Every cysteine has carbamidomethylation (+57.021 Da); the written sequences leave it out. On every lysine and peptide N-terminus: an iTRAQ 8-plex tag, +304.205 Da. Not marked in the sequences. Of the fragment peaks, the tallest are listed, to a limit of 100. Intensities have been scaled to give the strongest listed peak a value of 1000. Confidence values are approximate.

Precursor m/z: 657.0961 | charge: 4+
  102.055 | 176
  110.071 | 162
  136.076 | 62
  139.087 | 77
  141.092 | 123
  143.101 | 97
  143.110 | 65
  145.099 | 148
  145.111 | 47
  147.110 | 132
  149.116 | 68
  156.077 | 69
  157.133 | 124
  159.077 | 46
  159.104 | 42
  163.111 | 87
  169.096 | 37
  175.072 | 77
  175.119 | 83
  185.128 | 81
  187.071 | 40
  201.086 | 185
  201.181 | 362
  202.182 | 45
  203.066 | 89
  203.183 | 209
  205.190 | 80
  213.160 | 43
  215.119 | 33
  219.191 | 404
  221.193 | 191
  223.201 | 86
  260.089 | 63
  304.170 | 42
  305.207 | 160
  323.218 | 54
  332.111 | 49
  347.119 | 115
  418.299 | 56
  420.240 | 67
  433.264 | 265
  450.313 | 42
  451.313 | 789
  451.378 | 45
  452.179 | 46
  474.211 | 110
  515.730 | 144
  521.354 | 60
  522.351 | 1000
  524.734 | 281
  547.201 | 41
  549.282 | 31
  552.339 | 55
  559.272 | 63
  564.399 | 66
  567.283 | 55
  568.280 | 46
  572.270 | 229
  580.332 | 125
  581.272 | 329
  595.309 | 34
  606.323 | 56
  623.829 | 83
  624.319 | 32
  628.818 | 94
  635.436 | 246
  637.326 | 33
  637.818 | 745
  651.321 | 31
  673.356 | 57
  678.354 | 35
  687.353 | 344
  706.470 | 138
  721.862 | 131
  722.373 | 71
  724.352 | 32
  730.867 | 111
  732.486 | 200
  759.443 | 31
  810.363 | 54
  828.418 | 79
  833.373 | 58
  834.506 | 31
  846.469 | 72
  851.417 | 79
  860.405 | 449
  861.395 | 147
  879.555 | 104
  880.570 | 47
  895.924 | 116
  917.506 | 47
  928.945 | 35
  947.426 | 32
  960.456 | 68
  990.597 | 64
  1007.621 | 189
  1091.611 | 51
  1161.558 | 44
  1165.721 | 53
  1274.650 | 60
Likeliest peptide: DM(ox)GADHTILVSSGDAEAIAK
Posterior probability: 99%
Other possibilities: none in contention
PTMs: oxidation on M2 | Molecular formula: C97[13C]14H185N29[15N]2O39S | Theoretical neutral mass: 2624.3577 Da | Precursor mass error: -0.9 ppm | Cleavages seen: 15 of 19 | Protein: Sorbitol dehydrogenase (C7M84_018759, A0A423SGQ4) | Position in protein: 211-230 | Neutral mass: 2624.355 Da
Peak identities: 451.313 = y1, 522.351 = y2, 635.436 = y3, 706.470 = y4, 420.240 = b1, 567.283 = b2, 810.363 = b5, 947.426 = b6, 474.211 = b6^2, 524.734 = b7^2, 1161.558 = b8, 581.272 = b8^2, 1274.650 = b9, 637.818 = b9^2, 687.353 = b10^2, 730.867 = b11^2, 860.405 = b14^2, 895.924 = b15^2, 960.456 = b16^2, 515.730 = b7-H2O^2, 572.270 = b8-H2O^2, 628.818 = b9-H2O^2, 678.354 = b10-H2O^2, 721.862 = b11-H2O^2, 851.417 = b14-H2O^2, 157.133 = int(AI-CO), 159.077 = int(AD-CO), 175.072 = int(SS), 185.128 = int(AI), 187.071 = int(AD), 201.086 = int(AE), 213.160 = int(LV), 260.089 = int(SGD), 347.119 = int(SSGD), 102.055 = imm. E, 110.071 = imm. H

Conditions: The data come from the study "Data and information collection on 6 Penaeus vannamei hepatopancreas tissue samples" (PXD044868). Species of origin: Penaeus vannamei. Proteins were digested with trypsin. These spectra were measured on Q Exactive HF.